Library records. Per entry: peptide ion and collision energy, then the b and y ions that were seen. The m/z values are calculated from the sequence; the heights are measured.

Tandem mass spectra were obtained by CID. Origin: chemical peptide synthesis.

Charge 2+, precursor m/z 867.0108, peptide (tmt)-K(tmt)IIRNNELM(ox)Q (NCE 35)
294.112; 20 y2 | 407.196; 10 y3 | 536.238; 10 y4 |
542.374; 40 b5(2+) | 587.428; 150 b1 | 599.395; 120 b6(2+) |
650.281; 100 y5 | 663.917; 420 b7(2+) | 700.512; 100 b2 |
720.459; 530 b8(2+) | 764.324; 60 y6 | 793.976; 680 b9(2+) |
813.596; 1000 b3 | 920.425; 60 y7 | 969.697; 50 b4 |
1033.510; 40 y8 | 1083.740; 40 b5 | 1146.594; 50 y9 |
1197.783; 20 b6 | 1326.826; 50 b7 | 1439.910; 100 b8 |
1586.945; 10 b9

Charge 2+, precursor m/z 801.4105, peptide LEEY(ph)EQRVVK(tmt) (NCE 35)
243.134; 20 b2 | 372.177; 50 b3 | 376.276; 1000 y1 |
429.790; 500 y5(2+) | 475.344; 490 y2 | 494.311; 70 y6(2+) |
564.242; 20 b8(2+) | 574.413; 510 y3 | 613.776; 40 b9(2+) |
615.826; 840 y7(2+) | 680.347; 620 y8(2+) | 730.514; 460 y4 |
744.249; 430 b5 | 744.868; 100 y9(2+) | 858.572; 170 y5 |
872.307; 50 b6 | 987.615; 60 y6 | 1028.408; 270 b7 |
1127.477; 220 b8 | 1226.545; 630 b9 | 1230.645; 30 y7 |
1359.687; 20 y8

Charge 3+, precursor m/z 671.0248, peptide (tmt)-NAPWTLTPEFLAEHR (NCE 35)
312.178; 100 y2 | 313.174; 30 y5(2+) | 344.213; 40 b1 |
386.709; 50 y6(2+) | 415.250; 120 b2 | 441.220; 90 y3 |
451.230; 50 y7(2+) | 499.756; 1000 y8(2+) | 512.303; 230 b3 |
550.280; 280 y9(2+) | 606.822; 140 y10(2+) | 625.342; 160 y5 |
657.346; 300 y11(2+) | 698.382; 170 b4 | 772.410; 160 y6 |
798.912; 50 y13(2+) | 799.430; 300 b5 | 834.431; 40 y14(2+) |
901.453; 70 y7 | 912.514; 190 b6 | 918.978; 40 b14(2+) |
998.505; 990 y8 | 1013.562; 440 b7 | 1099.553; 130 y9 |
1212.637; 20 y10 | 1239.657; 20 b9

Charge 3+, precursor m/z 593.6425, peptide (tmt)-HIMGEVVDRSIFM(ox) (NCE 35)
313.122; 190 y2 | 335.173; 20 y5(2+) | 367.229; 10 b1 |
399.212; 210 b5(2+) | 426.206; 10 y3 | 442.221; 30 y7(2+) |
448.747; 230 b6(2+) | 480.313; 50 b2 | 491.755; 20 y8(2+) |
498.281; 60 b7(2+) | 513.238; 30 y4 | 556.276; 50 y9(2+) |
584.787; 20 y10(2+) | 611.354; 30 b3 | 633.845; 100 b9(2+) |
668.375; 20 b4 | 669.339; 30 y5 | 677.361; 50 b10(2+) |
733.903; 1000 b11(2+) | 784.366; 140 y6 | 797.418; 70 b5 |
807.437; 710 b12(2+) | 883.434; 180 y7 | 896.486; 40 b6 |
982.503; 20 y8

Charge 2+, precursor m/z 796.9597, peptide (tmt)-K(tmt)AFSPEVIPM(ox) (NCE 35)
263.106; 180 y2 | 376.190; 30 y3 | 559.834; 60 b6(2+) |
587.428; 10 b1 | 609.368; 320 b7(2+) | 658.465; 10 b2 |
665.910; 1000 b8(2+) | 701.354; 20 y6 | 714.437; 140 b9(2+) |
788.386; 50 y7 | 892.566; 30 b4 | 1118.661; 20 b6 |
1217.729; 70 b7 | 1330.813; 570 b8

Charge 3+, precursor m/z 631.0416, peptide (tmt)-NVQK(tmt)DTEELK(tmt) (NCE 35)
344.213; 200 b1 | 376.276; 280 y1 | 443.282; 147 b2 |
464.803; 13 b4(2+) | 489.360; 13 y2 | 571.340; 107 b3 |
572.840; 200 b6(2+) | 618.402; 267 y3 | 637.361; 227 b7(2+) |
660.892; 133 y7(2+) | 701.883; 453 b8(2+) | 724.922; 213 y8(2+) |
747.445; 147 y4 | 758.425; 200 b9(2+) | 774.456; 227 y9(2+) |
848.493; 1000 y5 | 928.598; 13 b4 | 963.520; 107 y6 |
1043.625; 53 b5 | 1273.715; 27 b7